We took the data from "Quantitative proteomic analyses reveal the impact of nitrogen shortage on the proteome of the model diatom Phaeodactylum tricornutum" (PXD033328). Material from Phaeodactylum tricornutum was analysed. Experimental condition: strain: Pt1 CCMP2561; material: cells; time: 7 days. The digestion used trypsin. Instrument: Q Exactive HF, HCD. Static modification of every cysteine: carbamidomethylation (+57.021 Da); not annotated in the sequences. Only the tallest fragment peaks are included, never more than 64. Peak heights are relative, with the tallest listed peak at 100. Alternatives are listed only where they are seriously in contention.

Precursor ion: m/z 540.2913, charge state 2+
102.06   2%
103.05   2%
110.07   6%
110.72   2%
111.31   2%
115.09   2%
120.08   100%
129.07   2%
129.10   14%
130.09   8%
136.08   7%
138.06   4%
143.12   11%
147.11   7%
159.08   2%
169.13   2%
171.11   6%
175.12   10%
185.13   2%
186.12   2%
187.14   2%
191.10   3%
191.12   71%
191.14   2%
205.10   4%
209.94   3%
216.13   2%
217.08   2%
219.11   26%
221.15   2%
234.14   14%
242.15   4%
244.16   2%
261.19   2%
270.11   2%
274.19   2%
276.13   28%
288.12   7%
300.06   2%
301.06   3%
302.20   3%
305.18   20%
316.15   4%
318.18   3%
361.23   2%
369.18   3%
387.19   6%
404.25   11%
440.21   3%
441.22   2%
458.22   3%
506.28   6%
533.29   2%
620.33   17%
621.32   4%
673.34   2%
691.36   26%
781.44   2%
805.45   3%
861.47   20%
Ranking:
* AFGLASEVASK, 99%
PTMs: none
Mass error: +2.0 ppm
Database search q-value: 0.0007
Order taken from the database: A1-F2
Labelled peaks: F immonium at 120.08 | a2 at 191.12 | b3 at 276.13 | b2 at 219.11 | y7 at 691.36 | y9 at 861.47 | y3 at 305.18 | y6 at 620.33 | y2 at 234.14 | y1-H2O at 129.10 | int GL-CO at 143.12 | y4 at 404.25 | y1-NH3 at 130.09 | y1 at 147.11 | int ASE at 288.12 | int GL at 171.11 | int ASEV at 387.19 | int GLA at 242.15 | int SEV at 316.15 | int FG at 205.10 | int FGL at 318.18 | int ASE-H2O at 270.11 | int SE at 217.08 | int AS at 159.08 | y5 at 533.29 | y2-H2O at 216.13 | int LA at 185.13 | E immonium at 102.06